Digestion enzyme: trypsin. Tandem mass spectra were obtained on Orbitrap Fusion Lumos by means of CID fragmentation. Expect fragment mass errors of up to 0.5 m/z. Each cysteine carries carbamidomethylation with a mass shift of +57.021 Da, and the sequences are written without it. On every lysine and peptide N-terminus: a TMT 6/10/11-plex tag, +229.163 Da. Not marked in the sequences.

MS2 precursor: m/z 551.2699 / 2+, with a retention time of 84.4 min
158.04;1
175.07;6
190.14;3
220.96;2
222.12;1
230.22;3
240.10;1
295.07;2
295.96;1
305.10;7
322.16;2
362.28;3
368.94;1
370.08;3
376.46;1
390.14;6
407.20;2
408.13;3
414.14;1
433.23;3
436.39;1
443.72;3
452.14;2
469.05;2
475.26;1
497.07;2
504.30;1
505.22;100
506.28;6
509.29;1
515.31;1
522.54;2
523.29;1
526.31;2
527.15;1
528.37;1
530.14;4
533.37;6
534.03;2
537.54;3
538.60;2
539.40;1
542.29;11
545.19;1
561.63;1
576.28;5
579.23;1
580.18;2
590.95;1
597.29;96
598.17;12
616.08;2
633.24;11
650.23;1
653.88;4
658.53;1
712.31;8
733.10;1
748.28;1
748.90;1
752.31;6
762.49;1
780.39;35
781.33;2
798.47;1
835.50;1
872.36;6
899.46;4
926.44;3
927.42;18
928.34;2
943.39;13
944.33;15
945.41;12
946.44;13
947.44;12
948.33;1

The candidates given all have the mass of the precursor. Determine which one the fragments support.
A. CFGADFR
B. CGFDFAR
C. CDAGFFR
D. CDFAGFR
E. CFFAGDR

Option C. The counts of b and y ions that match are 7 for A, 4 for B, 12 for C, 8 for D and 5 for E.

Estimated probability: 99%
Fragment assignments: 175.07 is y(1) | 305.10 is y(2)-NH3 | 322.16 is y(2) | 362.28 is a(1) | 390.14 is b(1) | 505.22 is b(2) | 506.28 is b(2)+i | 526.31 is y(4) | 542.29 is precursor-H2O^2 | 576.28 is b(3) | 580.18 is y(5)-NH3 | 597.29 is y(5) | 598.17 is y(5)+i | 633.24 is b(4) | 712.31 is y(6) | 752.31 is a(5) | 780.39 is b(5) | 781.33 is b(5)+i | 899.46 is a(6) | 927.42 is b(6) | 928.34 is b(6)+i